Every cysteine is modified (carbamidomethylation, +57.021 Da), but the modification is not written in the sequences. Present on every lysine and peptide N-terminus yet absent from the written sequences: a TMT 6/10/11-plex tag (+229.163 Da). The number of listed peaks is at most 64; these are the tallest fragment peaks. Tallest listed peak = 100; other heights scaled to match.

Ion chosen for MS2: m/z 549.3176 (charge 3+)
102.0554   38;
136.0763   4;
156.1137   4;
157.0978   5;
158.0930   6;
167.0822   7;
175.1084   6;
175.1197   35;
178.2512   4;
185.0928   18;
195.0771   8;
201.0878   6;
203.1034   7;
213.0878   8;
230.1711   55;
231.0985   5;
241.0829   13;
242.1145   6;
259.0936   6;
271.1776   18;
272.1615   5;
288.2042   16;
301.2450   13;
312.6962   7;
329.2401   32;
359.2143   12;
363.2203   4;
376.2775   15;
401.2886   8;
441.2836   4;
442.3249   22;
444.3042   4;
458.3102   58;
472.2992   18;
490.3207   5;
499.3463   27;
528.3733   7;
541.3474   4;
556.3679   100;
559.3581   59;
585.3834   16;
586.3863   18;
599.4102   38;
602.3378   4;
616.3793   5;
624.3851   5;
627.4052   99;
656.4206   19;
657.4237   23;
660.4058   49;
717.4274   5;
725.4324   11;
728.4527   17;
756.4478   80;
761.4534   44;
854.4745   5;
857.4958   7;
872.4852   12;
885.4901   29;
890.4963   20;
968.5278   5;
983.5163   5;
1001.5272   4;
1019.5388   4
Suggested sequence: VLGGAEETTTGILR
Reliability: 0.99
Matched intensity: 82% | Bonds covered: 13 of 13 | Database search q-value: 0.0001 | Residues whose order the peaks leave open: none
Interpreted peaks: immonium E 102.06, y1-NH3 158.09, internal TT-CO 175.11, y1 175.12, internal TT-H2O 185.09, internal AE 201.09, internal TT 203.10, internal ET-H2O 213.09, tag ion 230.17, internal ET 231.10, internal EE-H2O 241.08, internal EE 259.09, y2-NH3 271.18, internal TGI 272.16, y2 288.20, a1 301.25, b1 329.24, y3 401.29, y4-NH3 441.28, b2 442.32, y4 458.31, b3 499.35, a4 528.37, y5-H2O 541.35, b4 556.37, y5 559.36, a5 599.41, b5 627.41, y6 660.41, a6 728.45, b6 756.45, y7 761.45, a7 857.50, y8-H2O 872.49, b7 885.49, y8 890.50, b8-H2O 968.53, y9-H2O 1001.53, y9 1019.54

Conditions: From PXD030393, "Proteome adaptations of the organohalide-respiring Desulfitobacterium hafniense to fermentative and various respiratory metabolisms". The sample analysed here came from Desulfitobacterium hafniense DCB-2. The sample: strain: DCB-2; material: cells; extract: OFF-Gel peptide fraction; fraction: 01. Enzyme used for proteolysis: trypsin. Recorded with HCD fragmentation (instrument: Orbitrap Fusion Lumos).